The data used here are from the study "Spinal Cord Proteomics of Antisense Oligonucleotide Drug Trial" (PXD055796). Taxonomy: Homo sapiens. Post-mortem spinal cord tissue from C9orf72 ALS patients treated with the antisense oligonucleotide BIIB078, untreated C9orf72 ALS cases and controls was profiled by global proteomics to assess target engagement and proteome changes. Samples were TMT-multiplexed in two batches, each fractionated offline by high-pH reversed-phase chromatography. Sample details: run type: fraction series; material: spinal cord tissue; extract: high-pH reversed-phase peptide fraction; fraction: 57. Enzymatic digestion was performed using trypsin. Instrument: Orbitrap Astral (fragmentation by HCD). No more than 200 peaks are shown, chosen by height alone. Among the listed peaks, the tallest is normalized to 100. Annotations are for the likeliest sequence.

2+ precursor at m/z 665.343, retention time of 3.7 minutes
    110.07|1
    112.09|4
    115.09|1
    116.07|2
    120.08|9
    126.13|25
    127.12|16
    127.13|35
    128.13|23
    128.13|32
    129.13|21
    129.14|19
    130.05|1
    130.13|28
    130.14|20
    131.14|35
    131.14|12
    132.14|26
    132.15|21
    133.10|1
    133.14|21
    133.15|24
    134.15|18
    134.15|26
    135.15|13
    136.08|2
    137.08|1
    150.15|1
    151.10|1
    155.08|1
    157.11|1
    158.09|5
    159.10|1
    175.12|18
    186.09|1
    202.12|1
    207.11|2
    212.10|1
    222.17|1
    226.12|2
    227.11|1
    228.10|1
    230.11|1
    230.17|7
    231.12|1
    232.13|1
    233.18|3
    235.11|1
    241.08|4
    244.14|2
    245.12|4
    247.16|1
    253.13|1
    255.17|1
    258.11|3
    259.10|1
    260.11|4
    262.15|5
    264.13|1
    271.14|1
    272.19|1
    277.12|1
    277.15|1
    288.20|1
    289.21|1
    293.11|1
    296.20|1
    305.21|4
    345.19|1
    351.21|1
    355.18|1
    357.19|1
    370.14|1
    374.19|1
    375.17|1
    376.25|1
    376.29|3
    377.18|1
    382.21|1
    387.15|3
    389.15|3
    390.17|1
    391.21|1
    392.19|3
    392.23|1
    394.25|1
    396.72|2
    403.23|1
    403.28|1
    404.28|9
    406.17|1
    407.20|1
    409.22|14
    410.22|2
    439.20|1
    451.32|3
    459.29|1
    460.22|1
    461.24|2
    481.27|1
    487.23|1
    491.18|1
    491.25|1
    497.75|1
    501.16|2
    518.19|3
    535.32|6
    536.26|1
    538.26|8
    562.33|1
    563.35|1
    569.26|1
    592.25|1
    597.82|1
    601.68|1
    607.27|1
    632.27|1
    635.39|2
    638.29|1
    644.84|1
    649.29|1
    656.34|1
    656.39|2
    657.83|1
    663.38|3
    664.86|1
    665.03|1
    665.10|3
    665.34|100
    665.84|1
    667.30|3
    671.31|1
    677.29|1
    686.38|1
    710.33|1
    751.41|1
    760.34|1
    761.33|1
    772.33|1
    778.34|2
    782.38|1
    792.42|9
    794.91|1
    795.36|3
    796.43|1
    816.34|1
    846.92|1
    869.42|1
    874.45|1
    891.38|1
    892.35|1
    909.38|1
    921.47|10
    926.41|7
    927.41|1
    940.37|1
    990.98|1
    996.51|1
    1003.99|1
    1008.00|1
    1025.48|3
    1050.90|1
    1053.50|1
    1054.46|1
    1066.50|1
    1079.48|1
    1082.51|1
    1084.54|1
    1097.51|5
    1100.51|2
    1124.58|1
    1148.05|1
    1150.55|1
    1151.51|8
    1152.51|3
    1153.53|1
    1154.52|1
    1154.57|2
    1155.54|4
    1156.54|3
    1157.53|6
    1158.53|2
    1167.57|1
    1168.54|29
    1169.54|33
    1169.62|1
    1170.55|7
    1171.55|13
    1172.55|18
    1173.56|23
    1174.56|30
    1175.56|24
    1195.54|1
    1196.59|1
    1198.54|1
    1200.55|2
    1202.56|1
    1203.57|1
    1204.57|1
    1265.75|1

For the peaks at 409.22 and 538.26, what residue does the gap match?
A difference of 129.04 is observed; it matches glutamate (E), residue mass 129.04.

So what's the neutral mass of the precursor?
That works out to 1328.671 Da: (m/z − 1.00728) × 2.

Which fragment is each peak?
112.09 = imm. R-NH3; 120.08 = imm. F; 126.13 = reporter; 127.12 = reporter; 127.13 = reporter; 128.13 = reporter; 128.13 = reporter; 129.13 = reporter; 129.14 = reporter; 130.13 = reporter; 130.14 = reporter; 131.14 = reporter; 131.14 = reporter; 132.14 = reporter; 132.15 = reporter; 133.14 = reporter; 133.15 = reporter; 134.15 = reporter; 134.15 = reporter; 135.15 = reporter; 157.11 = y1-H2O; 158.09 = y1-NH3; 159.10 = y1-NH3 isotope; 175.12 = y1; 244.14 = y2-H2O; 245.12 = y2-NH3; 262.15 = y2; 305.21 = intact tag; 376.29 = a1; 387.15 = internal-QEE; 389.15 = internal-MQE; 391.21 = y3-H2O; 392.19 = y3-NH3; 404.28 = b1; 409.22 = y3; 410.22 = y3 isotope; 518.19 = internal-MQEE; 535.32 = b2; 538.26 = y4; 635.39 = a3; 649.29 = y5-H2O; 656.34 = p-H2O²⁺; 663.38 = b3; 665.34 = p²⁺; 665.84 = p²⁺ isotope; 667.30 = y5; 778.34 = y6-NH3; 792.42 = b4; 795.36 = y6; 909.38 = y7-NH3; 921.47 = b5; 926.41 = y7; 927.41 = y7 isotope

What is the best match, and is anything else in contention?
1. (tmtpro)-VMQEEFSR: 99%

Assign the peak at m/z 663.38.
The peak at m/z 663.38 is b3: the first 3 residues (VMQ), charge 1+.

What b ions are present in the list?
b1, b2, b3, b4 and b5.